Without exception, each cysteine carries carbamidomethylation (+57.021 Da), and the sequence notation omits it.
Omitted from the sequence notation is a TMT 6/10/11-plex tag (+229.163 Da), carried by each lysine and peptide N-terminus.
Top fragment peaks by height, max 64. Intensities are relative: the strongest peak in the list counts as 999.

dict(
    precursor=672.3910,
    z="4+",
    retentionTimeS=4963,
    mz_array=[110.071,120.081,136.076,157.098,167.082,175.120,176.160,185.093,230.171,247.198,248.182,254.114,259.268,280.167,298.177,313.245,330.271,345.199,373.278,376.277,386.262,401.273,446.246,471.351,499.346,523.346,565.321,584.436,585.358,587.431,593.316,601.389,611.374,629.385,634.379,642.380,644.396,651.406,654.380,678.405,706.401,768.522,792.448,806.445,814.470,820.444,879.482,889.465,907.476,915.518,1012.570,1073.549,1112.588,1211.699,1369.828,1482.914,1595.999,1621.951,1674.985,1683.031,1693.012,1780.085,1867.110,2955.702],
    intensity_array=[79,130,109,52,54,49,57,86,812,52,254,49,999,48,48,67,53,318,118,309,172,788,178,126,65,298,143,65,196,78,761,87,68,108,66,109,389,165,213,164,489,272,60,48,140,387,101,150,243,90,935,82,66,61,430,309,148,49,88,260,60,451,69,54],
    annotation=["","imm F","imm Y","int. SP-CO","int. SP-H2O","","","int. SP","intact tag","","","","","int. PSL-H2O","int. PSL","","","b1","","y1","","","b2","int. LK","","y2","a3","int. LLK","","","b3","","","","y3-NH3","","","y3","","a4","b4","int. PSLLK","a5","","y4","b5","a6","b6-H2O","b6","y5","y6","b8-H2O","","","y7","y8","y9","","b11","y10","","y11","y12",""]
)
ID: N[+0.9840]TFINSPSLLKPTYQFK, very high
Molecular formula: C118[13C]12H203N24[15N]3O33 | Calculated mass: 2685.5350 Da | Matched intensity: 66% | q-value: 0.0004 | Measured neutral mass: 2685.535 Da | Order not fixed by the main ion series: none

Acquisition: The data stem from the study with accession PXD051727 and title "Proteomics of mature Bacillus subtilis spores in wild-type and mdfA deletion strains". This one is from Bacillus subtilis PY79. Sample conditions: strain: PY79; material: mature spores; extract: high pH reversed-phase peptide fraction; fraction: 7. Protease used: trypsin. The instrument used was Orbitrap Fusion.